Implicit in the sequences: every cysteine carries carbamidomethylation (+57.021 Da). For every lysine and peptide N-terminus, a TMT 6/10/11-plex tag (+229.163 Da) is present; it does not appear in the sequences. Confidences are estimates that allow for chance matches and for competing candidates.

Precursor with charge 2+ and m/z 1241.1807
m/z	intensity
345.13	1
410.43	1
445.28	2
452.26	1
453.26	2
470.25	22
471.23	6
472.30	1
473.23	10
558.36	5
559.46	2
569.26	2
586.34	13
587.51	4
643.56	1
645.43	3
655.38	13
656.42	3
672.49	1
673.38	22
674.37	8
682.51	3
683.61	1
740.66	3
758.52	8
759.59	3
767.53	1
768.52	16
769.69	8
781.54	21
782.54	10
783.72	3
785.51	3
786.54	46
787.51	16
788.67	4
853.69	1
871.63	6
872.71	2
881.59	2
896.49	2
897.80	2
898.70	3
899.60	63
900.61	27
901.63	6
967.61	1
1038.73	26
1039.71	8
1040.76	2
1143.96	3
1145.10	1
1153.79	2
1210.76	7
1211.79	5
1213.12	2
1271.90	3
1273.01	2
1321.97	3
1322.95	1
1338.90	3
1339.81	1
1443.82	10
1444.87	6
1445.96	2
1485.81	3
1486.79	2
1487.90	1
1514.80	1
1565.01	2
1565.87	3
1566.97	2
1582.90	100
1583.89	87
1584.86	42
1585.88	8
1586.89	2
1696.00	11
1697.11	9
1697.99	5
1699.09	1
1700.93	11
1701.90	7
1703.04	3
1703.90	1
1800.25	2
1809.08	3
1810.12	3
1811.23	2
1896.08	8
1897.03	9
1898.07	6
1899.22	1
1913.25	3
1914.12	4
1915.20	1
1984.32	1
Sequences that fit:
1. DQISLIPFQGDAADVLVPPTR (99%)
Theoretical neutral mass: 2480.3478 Da
Precursor mass error: -0.4 ppm
Explained intensity: 80%
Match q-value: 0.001
From protein: Mg-protoporphyrin IX chelatase (PECAL_2P21940, A0A8J2X0B4)
Residues: 600-620
Protein's organism: Pelagomonas calceolata
Neutral mass: 2480.347 Da
Stretches of unproven order: D1-Q2, F8-Q9, G10-D11, A13-D14, P18-R21
Assigned peaks: 445.28 = a2 | 453.26 = y4-NH3 | 470.25 = y4 | 471.23 = y4 iso1 | 473.23 = b2 | 558.36 = a3 | 586.34 = b3 | 587.51 = b3 iso1 | 645.43 = a4 | 655.38 = b4-H2O | 673.38 = b4 | 674.37 = b4 iso1 | 682.51 = y6 | 683.61 = y6 iso1 | 758.52 = a5 | 768.52 = b5-H2O | 769.69 = b5-H2O iso1 | 781.54 = y7 | 782.54 = y7 iso1 | 786.54 = b5 | 787.51 = b5 iso1 | 871.63 = a6 | 881.59 = b6-H2O | 899.60 = b6 | 900.61 = b6 iso1 | 967.61 = y9 | 1038.73 = y10 | 1039.71 = y10 iso1 | 1210.76 = y12 | 1211.79 = y12 iso1 | 1271.90 = b9 | 1273.01 = b9 iso1 | 1443.82 = b11 | 1444.87 = b11 iso1 | 1485.81 = y14 | 1486.79 = y14 iso1 | 1565.87 = y15-NH3 | 1566.97 = y15-NH3 iso1 | 1582.90 = y15 | 1583.89 = y15 iso1 | 1696.00 = y16 | 1697.11 = y16 iso1 | 1700.93 = b14 | 1701.90 = b14 iso1 | 1809.08 = y17 | 1810.12 = y17 iso1 | 1913.25 = b16 | 1914.12 = b16 iso1

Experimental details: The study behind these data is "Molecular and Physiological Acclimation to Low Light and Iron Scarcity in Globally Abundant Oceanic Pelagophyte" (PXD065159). The origin of the sample is Pelagomonas calceolata. The sample: strain: CCMP1756; material: cells; medium: Aquil synthetic seawater; mixed conditions: iron replete, deplete and resupply at high and low light, day and night, plus pooled reference; fraction: 10. Enzymatic digestion was performed using trypsin. Setup: LTQ Orbitrap Velos, CID. Low-resolution MS/MS; allow 0.5 m/z on fragment masses.